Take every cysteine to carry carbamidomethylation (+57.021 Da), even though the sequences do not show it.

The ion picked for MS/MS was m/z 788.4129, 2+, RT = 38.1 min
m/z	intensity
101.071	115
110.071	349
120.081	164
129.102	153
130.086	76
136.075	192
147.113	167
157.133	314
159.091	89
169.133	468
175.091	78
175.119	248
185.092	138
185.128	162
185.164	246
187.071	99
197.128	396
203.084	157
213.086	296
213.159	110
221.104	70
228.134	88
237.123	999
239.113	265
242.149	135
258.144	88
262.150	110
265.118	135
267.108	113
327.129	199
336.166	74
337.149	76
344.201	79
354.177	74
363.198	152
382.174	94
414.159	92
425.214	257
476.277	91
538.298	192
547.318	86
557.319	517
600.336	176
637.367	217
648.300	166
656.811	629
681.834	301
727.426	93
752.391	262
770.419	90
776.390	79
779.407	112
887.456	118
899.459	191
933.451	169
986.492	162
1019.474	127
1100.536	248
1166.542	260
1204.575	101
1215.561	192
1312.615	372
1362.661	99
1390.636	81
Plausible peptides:
#1 VIPVFNENDAISTR picked at isotope +1 | good, 90%
Modified residues: none; Theoretical neutral mass: 1573.8100 Da; Share of listed intensity explained: 16%; Precursor neutral mass: 1574.811 Da (M+1 peak)
Fragment matches: y12^2 at 681.834, y10 at 1166.542, y1 at 175.119, a2 at 185.164, Imm-F at 120.081, y3 at 363.198, y9 at 1019.474, b2 at 213.159, y12 at 1362.661, y4 at 476.277, y5 at 547.318, y7 at 776.390
Probably mixed in: TYPDNSFDVIYSR, 2+, precursor 788.87. Ions: y2 at 262.150, b2 at 265.118, y3 at 425.214, y4 at 538.298, y5 at 637.367, y6 at 752.391, y7 at 899.459, y8 at 986.492, y9 at 1100.536, y10 at 1215.561, y11 at 1312.615

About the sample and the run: The sample was obtained from Arabidopsis thaliana. Enzyme: trypsin. Fragmentation: HCD; instrument: LTQ.